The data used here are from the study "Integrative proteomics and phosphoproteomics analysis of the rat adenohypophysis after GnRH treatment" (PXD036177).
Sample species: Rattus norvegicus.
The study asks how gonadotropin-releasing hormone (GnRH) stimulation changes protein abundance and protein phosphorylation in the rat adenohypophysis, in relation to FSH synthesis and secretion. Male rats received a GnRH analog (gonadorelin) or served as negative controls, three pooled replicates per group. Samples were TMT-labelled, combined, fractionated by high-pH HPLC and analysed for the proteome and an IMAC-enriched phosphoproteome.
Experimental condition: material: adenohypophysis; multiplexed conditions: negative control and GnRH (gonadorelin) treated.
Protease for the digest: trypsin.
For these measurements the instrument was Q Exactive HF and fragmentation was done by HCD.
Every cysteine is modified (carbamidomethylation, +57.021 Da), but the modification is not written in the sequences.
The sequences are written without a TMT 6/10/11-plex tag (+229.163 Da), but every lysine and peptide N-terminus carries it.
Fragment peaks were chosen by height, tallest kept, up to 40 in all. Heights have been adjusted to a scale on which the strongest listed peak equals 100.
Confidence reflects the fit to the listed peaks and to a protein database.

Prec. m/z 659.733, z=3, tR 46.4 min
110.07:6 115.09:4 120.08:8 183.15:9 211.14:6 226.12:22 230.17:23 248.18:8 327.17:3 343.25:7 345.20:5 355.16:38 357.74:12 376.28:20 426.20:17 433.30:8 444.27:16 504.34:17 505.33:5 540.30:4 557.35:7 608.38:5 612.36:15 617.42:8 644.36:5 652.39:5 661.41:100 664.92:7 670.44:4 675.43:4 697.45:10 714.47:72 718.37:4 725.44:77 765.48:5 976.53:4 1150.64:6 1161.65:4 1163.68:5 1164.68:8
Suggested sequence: VDPALPQEAIPLQK - almost certain
Molecular formula: C85[13C]8H155N19[15N]2O25 | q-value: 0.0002 | Protein: Extracellular matrix protein 1 (Ecm1, Q62894) | Protein positions: 107-120 | Residues whose order the peaks leave open: V1-D2, P3-A4, P6-A9
Ions assigned: 725.44 [b5], 714.47 [y4], 355.16 [internal PQE], 230.17 [tag ion], 226.12 [internal PQ], 376.28 [y1], 426.20 [internal PQEA], 504.34 [y2], 444.27 [b2], 612.36 [b4], 357.74 [y4²⁺], 697.45 [y4-NH3], 183.15 [internal LP-CO], 617.42 [y3], 1150.64 [b9], 211.14 [internal LP]